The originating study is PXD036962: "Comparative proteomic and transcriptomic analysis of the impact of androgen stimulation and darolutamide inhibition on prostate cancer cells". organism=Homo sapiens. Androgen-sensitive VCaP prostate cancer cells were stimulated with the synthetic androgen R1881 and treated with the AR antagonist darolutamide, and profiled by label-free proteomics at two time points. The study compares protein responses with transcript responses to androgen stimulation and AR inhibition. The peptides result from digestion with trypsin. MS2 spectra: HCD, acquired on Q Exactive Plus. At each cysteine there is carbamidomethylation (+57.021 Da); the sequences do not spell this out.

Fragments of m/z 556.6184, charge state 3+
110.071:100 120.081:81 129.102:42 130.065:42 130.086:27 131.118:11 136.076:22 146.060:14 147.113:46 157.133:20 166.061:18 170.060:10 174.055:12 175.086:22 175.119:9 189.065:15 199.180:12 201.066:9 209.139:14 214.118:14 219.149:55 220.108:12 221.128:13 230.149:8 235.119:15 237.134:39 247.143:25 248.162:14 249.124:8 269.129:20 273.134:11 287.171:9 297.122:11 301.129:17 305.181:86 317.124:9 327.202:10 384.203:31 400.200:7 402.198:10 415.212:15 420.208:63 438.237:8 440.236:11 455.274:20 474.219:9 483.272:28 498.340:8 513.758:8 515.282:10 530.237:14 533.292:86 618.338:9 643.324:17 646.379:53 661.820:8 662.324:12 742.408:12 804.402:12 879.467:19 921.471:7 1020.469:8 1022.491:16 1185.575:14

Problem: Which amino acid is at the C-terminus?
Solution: Lysine, symbol K.

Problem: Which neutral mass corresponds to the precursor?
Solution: 1666.833 Da, obtained as 3 × (m/z − 1.00728).

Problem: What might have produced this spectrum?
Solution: VFVHYTGW(diox)LLDGTK [0.90]

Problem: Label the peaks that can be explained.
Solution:
* 110.071 = immonium H
* 305.181 = y3
* 533.292 = y5
* 120.081 = immonium F
* 420.208 = y4
* 219.149 = a2
* 646.379 = y6
* 147.113 = y1
* 129.102 = y1-H2O
* 237.134 = int(VH)
* 384.203 = int(FVH)
* 483.272 = b4
* 130.086 = y1-NH3
* 247.143 = b2
* 136.076 = immonium Y
* 455.274 = a4
* 301.129 = int(HY)
* 1185.575 = y10
* 248.162 = y2
* 209.139 = int(VH-CO)
* 662.324 = y11(2+) isotope
* 804.402 = b7
* 273.134 = int(HY-CO)
* 515.282 = y5-H2O
* 402.198 = y4-H2O
* 287.171 = y3-H2O
* 661.820 = y11(2+)
* 230.149 = y2-H2O
* 400.200 = int(VHY)
* 921.471 = y8

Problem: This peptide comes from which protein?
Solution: Peptidyl-prolyl cis-trans isomerase FKBP4 (FKBP4, Q02790), residues 53 to 66.

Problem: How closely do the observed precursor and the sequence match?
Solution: The theoretical value, m/z 556.6191, yields a relative error of -1.3 ppm.